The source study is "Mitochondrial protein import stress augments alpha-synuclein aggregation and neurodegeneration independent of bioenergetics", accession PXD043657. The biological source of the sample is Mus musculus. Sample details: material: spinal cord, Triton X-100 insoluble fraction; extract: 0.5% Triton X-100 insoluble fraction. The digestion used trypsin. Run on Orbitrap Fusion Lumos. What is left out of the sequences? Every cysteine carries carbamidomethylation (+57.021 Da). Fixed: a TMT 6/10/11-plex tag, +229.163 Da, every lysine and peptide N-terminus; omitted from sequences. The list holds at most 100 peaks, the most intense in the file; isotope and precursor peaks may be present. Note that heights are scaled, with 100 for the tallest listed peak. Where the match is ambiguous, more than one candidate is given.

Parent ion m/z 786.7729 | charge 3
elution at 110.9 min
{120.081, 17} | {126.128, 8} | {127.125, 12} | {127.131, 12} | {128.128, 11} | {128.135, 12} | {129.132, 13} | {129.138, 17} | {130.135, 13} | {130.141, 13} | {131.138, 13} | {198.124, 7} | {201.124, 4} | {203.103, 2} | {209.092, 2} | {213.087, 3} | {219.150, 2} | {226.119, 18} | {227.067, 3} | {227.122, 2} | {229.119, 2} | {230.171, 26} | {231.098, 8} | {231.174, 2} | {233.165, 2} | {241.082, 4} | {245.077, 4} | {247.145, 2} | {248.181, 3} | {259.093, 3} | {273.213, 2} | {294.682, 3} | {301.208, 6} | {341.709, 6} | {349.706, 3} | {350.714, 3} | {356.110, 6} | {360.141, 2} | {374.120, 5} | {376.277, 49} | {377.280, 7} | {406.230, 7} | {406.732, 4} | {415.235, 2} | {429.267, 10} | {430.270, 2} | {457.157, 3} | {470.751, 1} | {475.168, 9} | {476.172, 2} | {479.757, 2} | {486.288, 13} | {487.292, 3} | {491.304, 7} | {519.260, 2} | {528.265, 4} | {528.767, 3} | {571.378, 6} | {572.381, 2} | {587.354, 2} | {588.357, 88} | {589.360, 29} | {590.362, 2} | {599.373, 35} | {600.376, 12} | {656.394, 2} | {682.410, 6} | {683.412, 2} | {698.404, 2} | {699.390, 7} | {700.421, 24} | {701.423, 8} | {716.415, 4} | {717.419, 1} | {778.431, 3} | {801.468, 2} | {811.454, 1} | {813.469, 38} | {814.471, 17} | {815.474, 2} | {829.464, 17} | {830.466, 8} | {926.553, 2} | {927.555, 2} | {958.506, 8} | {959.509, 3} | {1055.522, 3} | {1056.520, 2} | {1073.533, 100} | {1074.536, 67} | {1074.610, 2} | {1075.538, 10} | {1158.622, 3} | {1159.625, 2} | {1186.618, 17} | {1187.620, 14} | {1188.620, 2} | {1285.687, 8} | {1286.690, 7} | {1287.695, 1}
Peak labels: 376.277 [y(1)], 491.304 [y(2)], 588.357 [y(3)], 294.682 [y(3)^2], 716.415 [y(4)], 813.469 [y(5)], 926.553 [y(6)], 301.208 [b(1)], 429.267 [b(2)], 486.288 [b(3)], 599.373 [b(4)], 700.421 [b(5)], 829.464 [b(6)], 958.506 [b(7)], 1073.533 [b(8)], 1186.618 [b(9)], 1285.687 [b(10)], 698.404 [y(4)-H2O], 699.390 [y(4)-NH3], 349.706 [y(4)-H2O^2], 682.410 [b(5)-H2O], 811.454 [b(6)-H2O], 1055.522 [b(8)-H2O], 273.213 [a(1)], 571.378 [a(4)], 801.468 [a(6)], 1158.622 [a(9)], 198.124 [int PQ-CO], 201.124 [int DI-CO], 203.103 [int TE-CO], 213.087 [int PD], 219.150 [int VF-CO], 226.119 [int PQ], 227.067 [int ED-H2O], 229.119 [int DI], 231.098 [int TE], 241.082 [int EE-H2O], 245.077 [int ED], 247.145 [int VF], 259.093 [int EE], 356.110 [int EED-H2O], 360.141 [int TEE], 374.120 [int EED], 475.168 [int TEED], 120.081 [immonium F], 230.171 [intact tag], 126.128 [reporter], 127.125 [reporter], 127.131 [reporter], 128.128 [reporter], 128.135 [reporter], 129.132 [reporter], 129.138 [reporter], 130.135 [reporter], 130.141 [reporter], 131.138 [reporter], 227.122 [int PQ+i], 231.174 [intact tag+i], 377.280 [y(1)+i], 430.270 [b(2)+i], 476.172 [int TEED+i], 487.292 [b(3)+i], 572.381 [a(4)+i], 589.360 [y(3)+i], 590.362 [y(3)+2i], 600.376 [b(4)+i], 683.412 [b(5)-H2O+i], 701.423 [b(5)+i], 717.419 [y(4)+i], 814.471 [y(5)+i], 815.474 [y(5)+2i], 830.466 [b(6)+i], 927.555 [y(6)+i], 959.509 [b(7)+i], 1056.520 [b(8)-H2O+i], 1074.536 [b(8)+i], 1075.538 [b(8)+2i], 1159.625 [a(9)+i], 1187.620 [b(9)+i], 1188.620 [b(9)+2i], 1286.690 [b(10)+i], 1287.695 [b(10)+2i]
Candidate: AQGLTEEDIVFLPQPDK - 0.99
Modifications: only the fixed ones
Elemental formula: C101[13C]8H174N22[15N]2O33
Monoisotopic mass: 2357.2884 Da
Precursor mass error: +3.6 ppm
Intensity explained: 95%
Cleavages seen: 16 of 16
Protein match: Prostaglandin-H2 D-isomerase (Ptgds, O09114)
Taxon: Mus musculus
Stretches of unproven order: none